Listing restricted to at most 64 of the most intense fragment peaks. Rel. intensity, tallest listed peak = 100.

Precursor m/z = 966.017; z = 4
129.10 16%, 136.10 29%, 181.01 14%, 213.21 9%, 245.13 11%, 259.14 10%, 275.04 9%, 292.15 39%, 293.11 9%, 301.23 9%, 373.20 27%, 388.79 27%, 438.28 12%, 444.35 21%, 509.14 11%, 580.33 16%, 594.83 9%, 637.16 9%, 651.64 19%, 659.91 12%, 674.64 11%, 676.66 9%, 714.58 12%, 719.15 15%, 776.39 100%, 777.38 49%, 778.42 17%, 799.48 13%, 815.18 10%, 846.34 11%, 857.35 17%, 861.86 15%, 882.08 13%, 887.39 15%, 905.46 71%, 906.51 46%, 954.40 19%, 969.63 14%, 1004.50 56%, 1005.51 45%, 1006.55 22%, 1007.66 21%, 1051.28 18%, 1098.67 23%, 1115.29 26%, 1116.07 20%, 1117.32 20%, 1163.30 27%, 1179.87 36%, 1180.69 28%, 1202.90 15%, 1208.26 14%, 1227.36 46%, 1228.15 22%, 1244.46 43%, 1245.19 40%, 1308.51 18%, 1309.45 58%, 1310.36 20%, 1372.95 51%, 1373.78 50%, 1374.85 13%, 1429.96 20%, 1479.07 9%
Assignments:
ion	m/z
y3	301.23
y4	438.28
y5	509.14
y6	580.33
y8	776.39
y8^2+	388.79
y9	905.46
y10	1004.50
b2	292.15
b11^2+	594.83
b12^2+	651.64
b20^2+	1115.29
b21^2+	1179.87
b22^2+	1244.46
b23^2+	1308.51
b24^2+	1372.95
b26^2+	1479.07
y1-H2O	129.10
y9-H2O	887.39
b2-NH3	275.04
b7-NH3	857.35
Imm-Y	136.10
y8 isotope	777.38
y9 isotope	906.51
y10 isotope	1005.51
Peptide call: YQPFKPLSIGGIIILRDTSEEEEQLVEPVAAHGPK (confidence 99%)
Elemental formula: C175H278N44O54
Calculated monoisotopic mass: 3860.0360 Da
Intensity explained: 51%
Neutral mass: 3860.039 Da
Stretches of unproven order: Y1-Q2, P3-G11, I13-E20, P28-V29, G33-K35

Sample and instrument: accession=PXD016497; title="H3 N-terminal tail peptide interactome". The biological material was derived from Xenopus laevis. The study asks why the histone variant H3.3, and in particular its serine 31, is required for Xenopus gastrulation. Biotinylated H3.3 N-terminal tail peptides (wild type, S31A, phospho-mimic S31D) were used as baits in pull-downs from interphase or mitotic Xenopus egg extracts to identify proteins attracted or repelled by the S31 change. Recorded for this sample: material: egg extract; extract: biotinylated H3.3 N-terminal tail peptide pull-down, streptavidin beads. Protease used: trypsin. Spectra were recorded on Orbitrap Fusion using HCD fragmentation. Fragments were measured at unit resolution, so match them within 0.5 m/z.